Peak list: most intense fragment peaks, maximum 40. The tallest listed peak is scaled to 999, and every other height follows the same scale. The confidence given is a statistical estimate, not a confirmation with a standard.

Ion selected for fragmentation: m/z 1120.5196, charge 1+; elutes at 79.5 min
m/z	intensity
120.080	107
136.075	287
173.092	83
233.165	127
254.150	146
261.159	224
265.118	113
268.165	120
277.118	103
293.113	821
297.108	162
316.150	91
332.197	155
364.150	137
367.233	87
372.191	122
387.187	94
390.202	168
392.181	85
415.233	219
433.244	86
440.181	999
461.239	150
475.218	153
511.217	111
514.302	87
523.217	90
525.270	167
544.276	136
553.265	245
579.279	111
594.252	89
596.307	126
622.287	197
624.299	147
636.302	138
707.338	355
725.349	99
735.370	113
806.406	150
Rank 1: YEFLATVDY, 99%
Modifications: none
Theoretical neutral mass: 1119.5124 Da
Share of listed intensity explained: 72%
Bond coverage: 6 of 8
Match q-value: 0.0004
Protein's organism: Homo sapiens
Neutral mass: 1119.512 Da
Residues the ladder does not order: Y1-E2, D8-Y9
Explained peaks:
120.080	107	imm(F)
136.075	287	imm(Y)
173.092	83	int AT
233.165	127	int FL-CO
254.150	146	?
261.159	224	int FL
265.118	113	a2
268.165	120	?
277.118	103	int EF
293.113	821	b2
297.108	162	y2
316.150	91	int TVD
332.197	155	int FLA
364.150	137	?
367.233	87	?
372.191	122	int EFL-H2O
387.187	94	int ATVD
390.202	168	int EFL
392.181	85	?
415.233	219	?
433.244	86	int FLAT
440.181	999	b3
461.239	150	int EFLA
475.218	153	?
511.217	111	?
514.302	87	?
523.217	90	?
525.270	167	a4
544.276	136	?
553.265	245	b4
579.279	111	?
594.252	89	?
596.307	126	a5
622.287	197	?
624.299	147	b5
636.302	138	?
707.338	355	b6-H2O
725.349	99	b6
735.370	113	?
806.406	150	b7-H2O

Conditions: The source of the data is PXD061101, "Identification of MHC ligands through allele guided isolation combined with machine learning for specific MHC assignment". The sample comes from Homo sapiens. The sample: strain: LP-1; material: cell line MHC class I immunopeptides; extract: 50% acetonitrile C18 elution. No protease was used to prepare these peptides. Spectra were acquired by HCD fragmentation; the instrument was Q Exactive.